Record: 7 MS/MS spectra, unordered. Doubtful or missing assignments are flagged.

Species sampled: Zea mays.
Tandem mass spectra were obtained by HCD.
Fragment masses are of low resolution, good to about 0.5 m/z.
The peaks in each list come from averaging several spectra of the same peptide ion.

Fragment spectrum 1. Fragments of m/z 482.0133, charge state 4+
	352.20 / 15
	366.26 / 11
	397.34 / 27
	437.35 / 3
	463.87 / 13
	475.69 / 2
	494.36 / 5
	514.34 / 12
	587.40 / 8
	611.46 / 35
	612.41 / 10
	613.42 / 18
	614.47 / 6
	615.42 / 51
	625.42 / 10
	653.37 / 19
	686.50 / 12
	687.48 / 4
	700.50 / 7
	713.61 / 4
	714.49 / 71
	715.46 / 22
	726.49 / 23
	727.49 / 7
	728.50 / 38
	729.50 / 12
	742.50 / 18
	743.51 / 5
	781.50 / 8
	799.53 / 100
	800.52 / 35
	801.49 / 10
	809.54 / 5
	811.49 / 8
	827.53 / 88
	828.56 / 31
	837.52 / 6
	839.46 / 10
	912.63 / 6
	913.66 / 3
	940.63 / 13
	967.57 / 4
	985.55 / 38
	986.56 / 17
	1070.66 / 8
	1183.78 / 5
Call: ITDRLEVIWGMVDHLK
Assignment confidence: 90%
Share of listed intensity explained: 58%
Peak assignments:
	352.20 / 15 = unassigned
	366.26 / 11 = unassigned
	397.34 / 27 = y3
	437.35 / 3 = unassigned
	463.87 / 13 = unassigned
	475.69 / 2 = unassigned
	494.36 / 5 = y4-18
	514.34 / 12 = unassigned
	587.40 / 8 = unassigned
	611.46 / 35 = y5
	612.41 / 10 = y5+i
	613.42 / 18 = unassigned
	614.47 / 6 = unassigned
	615.42 / 51 = unassigned
	625.42 / 10 = unassigned
	653.37 / 19 = unassigned
	686.50 / 12 = unassigned
	687.48 / 4 = unassigned
	700.50 / 7 = a6
	713.61 / 4 = unassigned
	714.49 / 71 = unassigned
	715.46 / 22 = unassigned
	726.49 / 23 = unassigned
	727.49 / 7 = unassigned
	728.50 / 38 = b6
	729.50 / 12 = b6+i
	742.50 / 18 = y6
	743.51 / 5 = y6+i
	781.50 / 8 = y7-18
	799.53 / 100 = y7
	800.52 / 35 = y7+i
	801.49 / 10 = unassigned
	809.54 / 5 = b7-18
	811.49 / 8 = unassigned
	827.53 / 88 = b7
	828.56 / 31 = b7+i
	837.52 / 6 = unassigned
	839.46 / 10 = unassigned
	912.63 / 6 = unassigned
	913.66 / 3 = unassigned
	940.63 / 13 = b8
	967.57 / 4 = y8-18
	985.55 / 38 = y8
	986.56 / 17 = y8+i
	1070.66 / 8 = unassigned
	1183.78 / 5 = b10

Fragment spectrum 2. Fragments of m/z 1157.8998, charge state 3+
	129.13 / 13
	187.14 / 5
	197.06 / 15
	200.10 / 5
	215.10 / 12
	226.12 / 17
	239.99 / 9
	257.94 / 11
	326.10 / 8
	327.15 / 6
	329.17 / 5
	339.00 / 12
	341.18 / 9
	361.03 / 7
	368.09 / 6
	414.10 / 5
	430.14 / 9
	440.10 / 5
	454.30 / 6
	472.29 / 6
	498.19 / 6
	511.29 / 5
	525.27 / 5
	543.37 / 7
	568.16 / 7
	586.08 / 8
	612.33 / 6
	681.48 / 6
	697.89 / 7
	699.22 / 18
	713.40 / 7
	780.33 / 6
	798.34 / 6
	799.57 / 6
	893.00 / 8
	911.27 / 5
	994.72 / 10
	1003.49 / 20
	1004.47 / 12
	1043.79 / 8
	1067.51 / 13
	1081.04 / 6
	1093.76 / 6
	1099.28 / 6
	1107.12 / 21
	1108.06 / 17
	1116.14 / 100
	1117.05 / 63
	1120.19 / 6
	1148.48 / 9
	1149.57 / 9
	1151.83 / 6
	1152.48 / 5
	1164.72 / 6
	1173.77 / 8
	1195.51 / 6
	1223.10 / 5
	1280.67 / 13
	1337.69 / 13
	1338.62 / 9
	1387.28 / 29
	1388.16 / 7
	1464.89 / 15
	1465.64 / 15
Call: ITEQAGVVLTLDPKPIQGDWN(+0.98)GAGC(+57.02)HTNYSTK
Assignment confidence: 75%
Close rivals: ITEQAGVVLTLDPKPIQ(+0.98)GDWNGAGC(+57.02)HTNYSTK, probability 15%
The site of the modification is ambiguous.
Species: Zea mays
Peak assignments (top candidate):
	129.13 / 13 = y1-18
	187.14 / 5 = a2
	197.06 / 15 = b2-18
	200.10 / 5 = unassigned
	215.10 / 12 = b2
	226.12 / 17 = unassigned
	239.99 / 9 = unassigned
	257.94 / 11 = unassigned
	326.10 / 8 = b3-18
	327.15 / 6 = unassigned
	329.17 / 5 = unassigned
	339.00 / 12 = unassigned
	341.18 / 9 = unassigned
	361.03 / 7 = unassigned
	368.09 / 6 = unassigned
	414.10 / 5 = unassigned
	430.14 / 9 = unassigned
	440.10 / 5 = unassigned
	454.30 / 6 = b4-18
	472.29 / 6 = b4
	498.19 / 6 = y4
	511.29 / 5 = unassigned
	525.27 / 5 = b5-18
	543.37 / 7 = b5
	568.16 / 7 = unassigned
	586.08 / 8 = unassigned
	612.33 / 6 = y5
	681.48 / 6 = unassigned
	697.89 / 7 = unassigned
	699.22 / 18 = b7
	713.40 / 7 = y6
	780.33 / 6 = b8-18
	798.34 / 6 = b8
	799.57 / 6 = unassigned
	893.00 / 8 = unassigned
	911.27 / 5 = unassigned
	994.72 / 10 = unassigned
	1003.49 / 20 = unassigned
	1004.47 / 12 = unassigned
	1043.79 / 8 = y29^3
	1067.51 / 13 = y9
	1081.04 / 6 = unassigned
	1093.76 / 6 = unassigned
	1099.28 / 6 = unassigned
	1107.12 / 21 = unassigned
	1108.06 / 17 = unassigned
	1116.14 / 100 = y20^2
	1117.05 / 63 = unassigned
	1120.19 / 6 = unassigned
	1148.48 / 9 = unassigned
	1149.57 / 9 = unassigned
	1151.83 / 6 = unassigned
	1152.48 / 5 = unassigned
	1164.72 / 6 = unassigned
	1173.77 / 8 = unassigned
	1195.51 / 6 = y11
	1223.10 / 5 = unassigned
	1280.67 / 13 = unassigned
	1337.69 / 13 = b13 or y24^2
	1338.62 / 9 = unassigned
	1387.28 / 29 = y25^2
	1388.16 / 7 = unassigned
	1464.89 / 15 = unassigned
	1465.64 / 15 = unassigned

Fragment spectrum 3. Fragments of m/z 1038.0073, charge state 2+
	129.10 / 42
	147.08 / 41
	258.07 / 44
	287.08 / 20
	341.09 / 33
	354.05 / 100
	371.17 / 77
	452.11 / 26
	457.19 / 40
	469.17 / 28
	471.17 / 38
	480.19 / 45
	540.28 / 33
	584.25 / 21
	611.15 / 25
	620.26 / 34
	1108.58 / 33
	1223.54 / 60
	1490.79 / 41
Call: GGNGIADGPIDSSSLNVVM(+15.99)QK
Assignment confidence: 90%
Share of listed intensity explained: 51%
Peak assignments:
	129.10 / 42 = y1-18
	147.08 / 41 = y1
	258.07 / 44 = a4 or y2-17
	287.08 / 20 = unassigned
	341.09 / 33 = unassigned
	354.05 / 100 = unassigned
	371.17 / 77 = a5
	452.11 / 26 = b6-18
	457.19 / 40 = unassigned
	469.17 / 28 = unassigned
	471.17 / 38 = unassigned
	480.19 / 45 = unassigned
	540.28 / 33 = unassigned
	584.25 / 21 = unassigned
	611.15 / 25 = unassigned
	620.26 / 34 = y5
	1108.58 / 33 = y10
	1223.54 / 60 = y11
	1490.79 / 41 = y14

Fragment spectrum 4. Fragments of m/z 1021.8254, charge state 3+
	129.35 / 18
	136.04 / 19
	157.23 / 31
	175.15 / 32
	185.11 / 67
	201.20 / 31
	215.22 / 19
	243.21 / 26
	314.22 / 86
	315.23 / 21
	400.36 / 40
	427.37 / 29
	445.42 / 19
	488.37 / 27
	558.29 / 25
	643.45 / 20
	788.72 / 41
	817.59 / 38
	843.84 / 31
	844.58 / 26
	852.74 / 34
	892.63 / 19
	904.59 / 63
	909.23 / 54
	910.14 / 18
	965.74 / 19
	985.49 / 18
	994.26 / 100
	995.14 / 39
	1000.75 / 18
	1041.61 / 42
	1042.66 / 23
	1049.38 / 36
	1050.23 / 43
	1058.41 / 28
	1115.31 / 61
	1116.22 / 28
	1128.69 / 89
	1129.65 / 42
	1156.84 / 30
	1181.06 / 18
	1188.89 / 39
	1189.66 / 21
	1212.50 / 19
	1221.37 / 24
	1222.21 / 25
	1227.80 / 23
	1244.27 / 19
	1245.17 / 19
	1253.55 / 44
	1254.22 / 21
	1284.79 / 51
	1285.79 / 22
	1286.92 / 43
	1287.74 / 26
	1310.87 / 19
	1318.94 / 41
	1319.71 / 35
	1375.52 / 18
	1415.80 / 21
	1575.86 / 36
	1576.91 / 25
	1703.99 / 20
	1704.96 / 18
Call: LAELMEM(+15.99)NQGLLQ(+0.98)C(+57.02)MGVSHSSIETVLR
Assignment confidence: 45%
Close rivals: LAELMEM(+15.99)NQ(+0.98)GLLQC(+57.02)MGVSHSSIETVLR, probability 30%; LAELMEM(+15.99)N(+0.98)QGLLQC(+57.02)MGVSHSSIETVLR, probability 25%
The site of the modification is ambiguous.
Peak assignments (top candidate):
	129.35 / 18 = unassigned
	136.04 / 19 = unassigned
	157.23 / 31 = a2 or y1-18
	175.15 / 32 = y1
	185.11 / 67 = b2
	201.20 / 31 = unassigned
	215.22 / 19 = unassigned
	243.21 / 26 = unassigned
	314.22 / 86 = b3
	315.23 / 21 = unassigned
	400.36 / 40 = unassigned
	427.37 / 29 = b4
	445.42 / 19 = unassigned
	488.37 / 27 = y4
	558.29 / 25 = b5
	643.45 / 20 = unassigned
	788.72 / 41 = y14^2
	817.59 / 38 = y7
	843.84 / 31 = unassigned
	844.58 / 26 = unassigned
	852.74 / 34 = y15^2
	892.63 / 19 = unassigned
	904.59 / 63 = y8
	909.23 / 54 = unassigned
	910.14 / 18 = unassigned
	965.74 / 19 = unassigned
	985.49 / 18 = unassigned
	994.26 / 100 = unassigned
	995.14 / 39 = unassigned
	1000.75 / 18 = unassigned
	1041.61 / 42 = y9
	1042.66 / 23 = y9+i
	1049.38 / 36 = unassigned
	1050.23 / 43 = unassigned
	1058.41 / 28 = y19^2 or b9-18
	1115.31 / 61 = b20-18^2 or y20^2
	1116.22 / 28 = unassigned
	1128.69 / 89 = y10
	1129.65 / 42 = y10+i
	1156.84 / 30 = unassigned
	1181.06 / 18 = unassigned
	1188.89 / 39 = y21^2
	1189.66 / 21 = unassigned
	1212.50 / 19 = unassigned
	1221.37 / 24 = unassigned
	1222.21 / 25 = unassigned
	1227.80 / 23 = y11
	1244.27 / 19 = unassigned
	1245.17 / 19 = unassigned
	1253.55 / 44 = y22^2
	1254.22 / 21 = unassigned
	1284.79 / 51 = y12
	1285.79 / 22 = y12+i
	1286.92 / 43 = unassigned
	1287.74 / 26 = unassigned
	1310.87 / 19 = unassigned
	1318.94 / 41 = y23^2
	1319.71 / 35 = unassigned
	1375.52 / 18 = y24^2
	1415.80 / 21 = y13
	1575.86 / 36 = y14
	1576.91 / 25 = y14+i
	1703.99 / 20 = unassigned
	1704.96 / 18 = unassigned

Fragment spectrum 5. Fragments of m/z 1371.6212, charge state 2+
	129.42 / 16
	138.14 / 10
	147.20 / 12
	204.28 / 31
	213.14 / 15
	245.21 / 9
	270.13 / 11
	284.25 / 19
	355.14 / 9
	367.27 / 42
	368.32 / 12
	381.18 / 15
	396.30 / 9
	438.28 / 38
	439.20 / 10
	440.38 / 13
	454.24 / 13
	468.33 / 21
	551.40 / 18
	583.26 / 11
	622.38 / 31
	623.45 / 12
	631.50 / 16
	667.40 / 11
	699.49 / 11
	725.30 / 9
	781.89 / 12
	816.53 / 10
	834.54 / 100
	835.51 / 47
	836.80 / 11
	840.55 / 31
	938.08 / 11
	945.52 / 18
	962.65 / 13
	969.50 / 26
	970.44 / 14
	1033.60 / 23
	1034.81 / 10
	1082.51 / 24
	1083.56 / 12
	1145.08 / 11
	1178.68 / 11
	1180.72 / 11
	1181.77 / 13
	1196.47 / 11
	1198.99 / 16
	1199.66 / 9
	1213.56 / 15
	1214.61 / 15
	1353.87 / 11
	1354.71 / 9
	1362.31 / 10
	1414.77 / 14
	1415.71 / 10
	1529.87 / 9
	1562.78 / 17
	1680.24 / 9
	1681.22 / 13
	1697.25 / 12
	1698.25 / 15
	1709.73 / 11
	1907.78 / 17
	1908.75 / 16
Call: GETVSNHDELMSN(+0.98)FFAQPDALAYGK
Assignment confidence: 99%
Share of listed intensity explained: 60% | Species: Zea mays
Peak assignments:
	129.42 / 16 = unassigned
	138.14 / 10 = unassigned
	147.20 / 12 = y1
	204.28 / 31 = y2
	213.14 / 15 = unassigned
	245.21 / 9 = unassigned
	270.13 / 11 = b3-18
	284.25 / 19 = unassigned
	355.14 / 9 = unassigned
	367.27 / 42 = y3
	368.32 / 12 = y3+i
	381.18 / 15 = unassigned
	396.30 / 9 = unassigned
	438.28 / 38 = y4
	439.20 / 10 = y4+i
	440.38 / 13 = unassigned
	454.24 / 13 = unassigned
	468.33 / 21 = unassigned
	551.40 / 18 = y5
	583.26 / 11 = unassigned
	622.38 / 31 = y6
	623.45 / 12 = y6+i
	631.50 / 16 = unassigned
	667.40 / 11 = unassigned
	699.49 / 11 = unassigned
	725.30 / 9 = b7
	781.89 / 12 = b14^2
	816.53 / 10 = y8-18
	834.54 / 100 = y8
	835.51 / 47 = y8+i
	836.80 / 11 = unassigned
	840.55 / 31 = b8
	938.08 / 11 = unassigned
	945.52 / 18 = y9-17
	962.65 / 13 = y9
	969.50 / 26 = b9
	970.44 / 14 = b9+i
	1033.60 / 23 = y10
	1034.81 / 10 = unassigned
	1082.51 / 24 = b10
	1083.56 / 12 = b10+i
	1145.08 / 11 = unassigned
	1178.68 / 11 = y21^2
	1180.72 / 11 = y11
	1181.77 / 13 = unassigned
	1196.47 / 11 = b11-17
	1198.99 / 16 = unassigned
	1199.66 / 9 = unassigned
	1213.56 / 15 = b11
	1214.61 / 15 = unassigned
	1353.87 / 11 = unassigned
	1354.71 / 9 = unassigned
	1362.31 / 10 = unassigned
	1414.77 / 14 = unassigned
	1415.71 / 10 = unassigned
	1529.87 / 9 = y14
	1562.78 / 17 = b14
	1680.24 / 9 = unassigned
	1681.22 / 13 = unassigned
	1697.25 / 12 = unassigned
	1698.25 / 15 = unassigned
	1709.73 / 11 = b15
	1907.78 / 17 = unassigned
	1908.75 / 16 = unassigned

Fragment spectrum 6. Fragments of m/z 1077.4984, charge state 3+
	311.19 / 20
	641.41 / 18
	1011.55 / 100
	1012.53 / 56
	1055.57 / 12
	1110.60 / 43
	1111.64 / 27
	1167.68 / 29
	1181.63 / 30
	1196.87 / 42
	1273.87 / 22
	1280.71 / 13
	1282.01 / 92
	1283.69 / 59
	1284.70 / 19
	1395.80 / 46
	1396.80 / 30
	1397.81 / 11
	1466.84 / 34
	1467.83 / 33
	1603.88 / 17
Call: FYDSGVLGGAC(+57.02)GTDLNHAITAVGYGTANDGTR
Assignment confidence: 90%
Share of listed intensity explained: 78%
Peak assignments:
	311.19 / 20 = b2
	641.41 / 18 = a6
	1011.55 / 100 = y10
	1012.53 / 56 = y10+i
	1055.57 / 12 = unassigned
	1110.60 / 43 = y11
	1111.64 / 27 = y11+i
	1167.68 / 29 = unassigned
	1181.63 / 30 = y12
	1196.87 / 42 = y24^2
	1273.87 / 22 = unassigned
	1280.71 / 13 = unassigned
	1282.01 / 92 = y26^2
	1283.69 / 59 = unassigned
	1284.70 / 19 = unassigned
	1395.80 / 46 = y14
	1396.80 / 30 = y14+i
	1397.81 / 11 = unassigned
	1466.84 / 34 = y15
	1467.83 / 33 = y15+i
	1603.88 / 17 = y16

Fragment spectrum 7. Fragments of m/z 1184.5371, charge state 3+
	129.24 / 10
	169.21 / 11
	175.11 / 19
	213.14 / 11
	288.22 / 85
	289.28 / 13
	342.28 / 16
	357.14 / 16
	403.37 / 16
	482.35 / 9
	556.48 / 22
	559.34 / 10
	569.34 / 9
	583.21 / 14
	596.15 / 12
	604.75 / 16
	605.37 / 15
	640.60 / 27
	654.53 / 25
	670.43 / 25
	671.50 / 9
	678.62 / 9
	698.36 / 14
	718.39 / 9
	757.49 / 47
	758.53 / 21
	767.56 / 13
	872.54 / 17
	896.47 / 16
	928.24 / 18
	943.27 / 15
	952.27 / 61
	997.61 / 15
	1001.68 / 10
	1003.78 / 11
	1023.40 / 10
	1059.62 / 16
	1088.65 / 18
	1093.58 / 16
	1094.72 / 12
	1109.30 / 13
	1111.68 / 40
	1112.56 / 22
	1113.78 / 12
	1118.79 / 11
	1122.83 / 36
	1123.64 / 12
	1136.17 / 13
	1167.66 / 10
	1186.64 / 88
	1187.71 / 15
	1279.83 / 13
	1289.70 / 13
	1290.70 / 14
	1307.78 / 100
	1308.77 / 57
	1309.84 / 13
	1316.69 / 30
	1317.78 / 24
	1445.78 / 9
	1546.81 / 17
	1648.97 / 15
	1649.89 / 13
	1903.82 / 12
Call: KSETLAHETN(+0.98)PVPDEPGSDTEMPSEDSPAVDIR
Assignment confidence: 99%
Share of listed intensity explained: 43%
Peak assignments:
	129.24 / 10 = unassigned
	169.21 / 11 = unassigned
	175.11 / 19 = y1
	213.14 / 11 = unassigned
	288.22 / 85 = y2
	289.28 / 13 = unassigned
	342.28 / 16 = unassigned
	357.14 / 16 = unassigned
	403.37 / 16 = y3
	482.35 / 9 = unassigned
	556.48 / 22 = unassigned
	559.34 / 10 = b5
	569.34 / 9 = unassigned
	583.21 / 14 = b16^3
	596.15 / 12 = unassigned
	604.75 / 16 = unassigned
	605.37 / 15 = b11^2
	640.60 / 27 = unassigned
	654.53 / 25 = unassigned
	670.43 / 25 = y6
	671.50 / 9 = y6+i
	678.62 / 9 = unassigned
	698.36 / 14 = unassigned
	718.39 / 9 = unassigned
	757.49 / 47 = y7
	758.53 / 21 = y7+i
	767.56 / 13 = b7
	872.54 / 17 = y8
	896.47 / 16 = b8
	928.24 / 18 = unassigned
	943.27 / 15 = unassigned
	952.27 / 61 = y18^2
	997.61 / 15 = b9
	1001.68 / 10 = y9
	1003.78 / 11 = b19^2
	1023.40 / 10 = unassigned
	1059.62 / 16 = unassigned
	1088.65 / 18 = y10
	1093.58 / 16 = unassigned
	1094.72 / 12 = unassigned
	1109.30 / 13 = unassigned
	1111.68 / 40 = unassigned
	1112.56 / 22 = unassigned
	1113.78 / 12 = unassigned
	1118.79 / 11 = b21^2
	1122.83 / 36 = y21^2
	1123.64 / 12 = unassigned
	1136.17 / 13 = unassigned
	1167.66 / 10 = y11-18
	1186.64 / 88 = unassigned
	1187.71 / 15 = unassigned
	1279.83 / 13 = unassigned
	1289.70 / 13 = unassigned
	1290.70 / 14 = b12-18
	1307.78 / 100 = unassigned
	1308.77 / 57 = unassigned
	1309.84 / 13 = unassigned
	1316.69 / 30 = y12
	1317.78 / 24 = y12+i
	1445.78 / 9 = y13
	1546.81 / 17 = y14
	1648.97 / 15 = unassigned
	1649.89 / 13 = unassigned
	1903.82 / 12 = unassigned